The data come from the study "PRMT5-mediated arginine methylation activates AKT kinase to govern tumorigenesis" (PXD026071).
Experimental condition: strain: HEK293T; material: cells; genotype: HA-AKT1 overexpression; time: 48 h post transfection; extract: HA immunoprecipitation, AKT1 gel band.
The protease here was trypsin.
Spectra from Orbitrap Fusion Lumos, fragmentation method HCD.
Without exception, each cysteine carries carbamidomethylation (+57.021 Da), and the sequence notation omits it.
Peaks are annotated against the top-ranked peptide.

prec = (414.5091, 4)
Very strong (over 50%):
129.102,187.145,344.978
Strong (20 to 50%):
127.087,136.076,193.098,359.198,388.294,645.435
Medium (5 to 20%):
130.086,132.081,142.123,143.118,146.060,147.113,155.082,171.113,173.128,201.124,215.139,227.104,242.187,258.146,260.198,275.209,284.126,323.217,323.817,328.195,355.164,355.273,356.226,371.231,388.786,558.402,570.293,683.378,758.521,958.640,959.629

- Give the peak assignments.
  147.113 -> y1 | 275.209 -> y2 | 388.294 -> y3 | 558.402 -> y5 | 645.435 -> y6 | 323.217 -> y6^2+ | 758.521 -> y7 | 958.640 -> y9 | 215.139 -> b2 | 129.102 -> y1-18 | 130.086 -> y1-17 | 187.145 -> a2 | 258.146 -> internal LSG | 284.126 -> internal GPE | 355.164 -> internal GPEA | 355.273 -> internal LLK | 371.231 -> internal LLSG

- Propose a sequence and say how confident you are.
  TLGPEAKSLLSGLLKK (0.99)